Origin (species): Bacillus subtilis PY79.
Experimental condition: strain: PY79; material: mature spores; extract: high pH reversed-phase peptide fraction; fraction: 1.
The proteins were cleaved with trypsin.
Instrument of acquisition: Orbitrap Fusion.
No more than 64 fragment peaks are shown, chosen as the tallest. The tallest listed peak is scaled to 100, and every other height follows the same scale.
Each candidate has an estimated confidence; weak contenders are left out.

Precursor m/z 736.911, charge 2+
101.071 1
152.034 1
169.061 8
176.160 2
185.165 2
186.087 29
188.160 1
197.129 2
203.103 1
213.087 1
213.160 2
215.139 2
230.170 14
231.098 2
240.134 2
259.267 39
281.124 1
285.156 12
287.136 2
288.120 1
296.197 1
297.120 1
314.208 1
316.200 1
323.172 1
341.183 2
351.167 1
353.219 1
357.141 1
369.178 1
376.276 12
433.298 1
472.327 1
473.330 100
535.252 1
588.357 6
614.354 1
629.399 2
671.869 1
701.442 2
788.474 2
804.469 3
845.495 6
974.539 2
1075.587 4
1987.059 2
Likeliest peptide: GQVLTEGSIDPK[+229.1629]
P(correct): 99%
PTMs: a TMT 6/10/11-plex tag on K12
Formula: C61[13C]4H110N15[15N]O22
Calculated mass: 1471.8085 Da
Explained intensity: 75%
Backbone bonds with an ion: 10 of 11
From protein: DNA-directed RNA polymerase subunit beta' (rpoC, P37871)
Protein's organism: Bacillus subtilis
Measured neutral mass: 1471.807 Da
Peak assignments:
101.071 1 immonium Q
152.034 1 unassigned
169.061 8 b2-NH3
176.160 2 unassigned
185.165 2 int VL-CO
186.087 29 b2
188.160 1 unassigned
197.129 2 int LT-H2O
203.103 1 int TE-CO
213.087 1 int DP
213.160 2 int VL
215.139 2 int LT
230.170 14 tag ion
231.098 2 int TE
240.134 2 unassigned
259.267 39 unassigned
281.124 1 unassigned
285.156 12 b3
287.136 2 unassigned
288.120 1 int TEG
296.197 1 int VLT-H2O
297.120 1 unassigned
314.208 1 int VLT
316.200 1 unassigned
323.172 1 unassigned
341.183 2 unassigned
351.167 1 unassigned
353.219 1 unassigned
357.141 1 unassigned
369.178 1 unassigned
376.276 12 y1
433.298 1 unassigned
472.327 1 unassigned
473.330 100 y2
535.252 1 unassigned
588.357 6 y3
614.354 1 unassigned
629.399 2 unassigned
671.869 1 unassigned
701.442 2 y4
788.474 2 y5
804.469 3 unassigned
845.495 6 y6
974.539 2 y7
1075.587 4 y8
1987.059 2 unassigned